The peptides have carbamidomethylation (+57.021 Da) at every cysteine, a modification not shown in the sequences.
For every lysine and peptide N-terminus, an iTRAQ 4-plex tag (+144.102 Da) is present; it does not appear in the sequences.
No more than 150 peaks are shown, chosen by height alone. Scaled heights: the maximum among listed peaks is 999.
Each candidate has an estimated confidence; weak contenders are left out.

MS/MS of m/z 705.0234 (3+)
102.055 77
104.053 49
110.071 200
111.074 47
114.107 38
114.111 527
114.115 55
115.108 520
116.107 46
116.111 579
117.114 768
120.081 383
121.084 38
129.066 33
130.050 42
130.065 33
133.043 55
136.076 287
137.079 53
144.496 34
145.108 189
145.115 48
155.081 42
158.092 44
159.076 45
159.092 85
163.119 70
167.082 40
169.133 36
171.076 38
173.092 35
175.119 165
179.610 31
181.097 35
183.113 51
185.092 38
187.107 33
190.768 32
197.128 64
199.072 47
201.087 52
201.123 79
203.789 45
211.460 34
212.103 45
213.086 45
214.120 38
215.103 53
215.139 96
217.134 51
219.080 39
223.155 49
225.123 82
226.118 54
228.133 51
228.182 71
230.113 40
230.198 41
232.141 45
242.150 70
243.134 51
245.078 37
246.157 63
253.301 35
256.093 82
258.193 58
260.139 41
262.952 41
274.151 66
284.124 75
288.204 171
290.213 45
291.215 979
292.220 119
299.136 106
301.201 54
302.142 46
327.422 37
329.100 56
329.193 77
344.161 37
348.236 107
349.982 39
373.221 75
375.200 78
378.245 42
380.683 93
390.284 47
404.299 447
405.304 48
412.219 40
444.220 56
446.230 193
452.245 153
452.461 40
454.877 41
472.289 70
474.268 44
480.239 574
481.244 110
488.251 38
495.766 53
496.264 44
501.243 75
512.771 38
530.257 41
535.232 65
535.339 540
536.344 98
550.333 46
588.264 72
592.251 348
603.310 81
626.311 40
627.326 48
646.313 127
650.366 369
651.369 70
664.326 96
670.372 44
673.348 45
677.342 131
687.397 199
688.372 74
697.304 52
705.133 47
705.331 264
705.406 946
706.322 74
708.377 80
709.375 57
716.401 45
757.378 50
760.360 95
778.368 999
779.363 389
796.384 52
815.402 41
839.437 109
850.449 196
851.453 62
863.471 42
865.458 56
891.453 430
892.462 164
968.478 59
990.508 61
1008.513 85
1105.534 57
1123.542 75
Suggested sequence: MGFPSNIVDSAAEN[Deamidated]MIK
Probability correct: 0.99
Elemental formula: C86[13C]6H149N21[15N]2O29S2
Protein: Succinate--CoA ligase [ADP-forming] subunit beta, mitochondrial (Sucla2, Q9Z2I9)
Precursor neutral mass: 2112.048 Da
Order not fixed by the main ion series: M1-F3, P4-S5, S10-A11, A12-E13
Assigned peaks:
immonium E: 102.055
immonium M: 104.053
reporter ion: 114.107
reporter ion: 114.111
reporter ion: 114.115
reporter ion: 115.108
reporter ion: 116.107
reporter ion: 116.111
reporter ion: 117.114
immonium F: 120.081
immonium F 13C: 121.084
cleaved tag: 145.108
internal SA: 159.076
internal PS-H2O: 167.082
internal AE-CO: 173.092
internal PS: 185.092
internal VD-CO: 187.107
internal AE: 201.087
internal SAA-H2O: 212.103
internal VD: 215.103
internal NI: 228.133
internal SAA: 230.113
internal EN[Deamidated]: 245.078
y1: 291.215
y1 13C: 292.220
internal PSN: 299.136
y2: 404.299
y2 13C: 405.304
internal PSNI: 412.219
a3: 452.245
b3: 480.239
b3 13C: 481.244
y3: 535.339
y3 13C: 536.344
internal PSNIVD: 626.311
b5-H2O: 646.313
y4: 650.366
y4 13C: 651.369
b5: 664.326
b6-H2O: 760.360
b6: 778.368
y6: 850.449
y6 13C: 851.453
b7: 891.453
b7 13C: 892.462
y8: 1008.513
y9: 1123.542

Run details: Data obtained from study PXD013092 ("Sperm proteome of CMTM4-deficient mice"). This sample is of Mus musculus origin. Digestion of the proteins employed trypsin. Spectra were acquired on Q Exactive.